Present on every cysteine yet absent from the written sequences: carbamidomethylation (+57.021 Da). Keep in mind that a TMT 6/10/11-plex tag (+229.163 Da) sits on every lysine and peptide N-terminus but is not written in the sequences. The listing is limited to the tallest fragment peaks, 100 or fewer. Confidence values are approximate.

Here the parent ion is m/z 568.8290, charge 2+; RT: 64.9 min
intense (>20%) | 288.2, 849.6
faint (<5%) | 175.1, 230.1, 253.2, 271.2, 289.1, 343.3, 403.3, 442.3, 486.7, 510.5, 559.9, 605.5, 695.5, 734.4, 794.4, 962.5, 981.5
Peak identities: 175.1 y1 +R | 288.2 y2 +L | 403.3 y3 +D | 794.4 y6 +VYE | 343.3 b1 +L | 442.3 b2 +V | 605.5 b3 +Y | 734.4 b4 +E | 849.6 b5 +D | 962.5 b6 +L | 271.2 y2-NH3 | 559.9 p-H2O 2+
Putative IDs:
#1 LVYEDLR | very strong, 99%
Chemical formula: C49[13C]4H86N11[15N]O15; Calculated monoisotopic mass: 1135.6440 Da; Precursor error: -0.5 ppm; Intensity explained: 94%; Bond coverage: 6 of 6; Species: Homo sapiens; Neutral mass: 1135.643 Da; Residues the ladder does not order: none

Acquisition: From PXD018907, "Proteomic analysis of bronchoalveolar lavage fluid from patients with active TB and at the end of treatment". The sample comes from Homo sapiens. Experimental condition: material: bronchoalveolar lavage fluid supernatant; mixed groups: active TB pretreatment and end of treatment in one TMT set; extract: albumin and IgG depleted, C18 StageTip fractionated peptides; fraction: fraction 3. Proteins were cut into peptides with trypsin. Acquisition details: instrument Orbitrap Fusion Lumos, fragmentation CID. Fragments were measured at unit resolution, so match them within 0.5 m/z.